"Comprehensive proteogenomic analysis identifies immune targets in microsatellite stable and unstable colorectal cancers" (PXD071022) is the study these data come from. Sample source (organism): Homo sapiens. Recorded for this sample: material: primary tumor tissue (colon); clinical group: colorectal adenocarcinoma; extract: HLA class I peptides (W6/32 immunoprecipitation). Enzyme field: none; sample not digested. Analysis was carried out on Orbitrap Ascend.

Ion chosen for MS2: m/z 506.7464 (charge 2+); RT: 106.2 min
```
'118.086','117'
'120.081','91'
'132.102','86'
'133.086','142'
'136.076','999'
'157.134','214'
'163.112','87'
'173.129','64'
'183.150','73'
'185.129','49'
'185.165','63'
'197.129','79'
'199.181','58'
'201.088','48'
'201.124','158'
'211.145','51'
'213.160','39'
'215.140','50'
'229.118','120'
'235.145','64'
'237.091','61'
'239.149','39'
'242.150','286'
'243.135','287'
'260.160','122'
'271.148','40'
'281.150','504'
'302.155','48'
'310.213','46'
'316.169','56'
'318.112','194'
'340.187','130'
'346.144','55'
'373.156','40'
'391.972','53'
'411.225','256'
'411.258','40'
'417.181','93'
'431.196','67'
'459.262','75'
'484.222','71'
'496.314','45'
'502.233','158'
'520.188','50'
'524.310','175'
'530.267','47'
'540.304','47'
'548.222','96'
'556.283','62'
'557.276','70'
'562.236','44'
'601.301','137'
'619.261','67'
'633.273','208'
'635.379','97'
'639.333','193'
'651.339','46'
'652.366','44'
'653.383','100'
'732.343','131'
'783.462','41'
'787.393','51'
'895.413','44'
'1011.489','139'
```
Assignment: ALMADMVYV, probability 0.99
PTMs: none
Chemical formula: C45H73N9O13S2
Monoisotopic mass: 1011.4769 Da
Explained intensity: 40%
Backbone bonds with an ion: 6 of 8
Species: Homo sapiens
Precursor neutral mass: 1011.478 Da
Order not shown by the fragments: A1-L2, A4-D5
Ions assigned: 136.076: immonium Y | 281.150: y2 | 157.134: a2 | 633.273: b6 | 318.112: int. MAD | 502.233: b5 | 732.343: b7 | 118.086: y1 | 417.181: int. ADMV | 484.222: b5-H2O | 431.196: int. LMAD | 316.169: b3 | 346.144: int. DMV | 185.129: b2 | 895.413: b8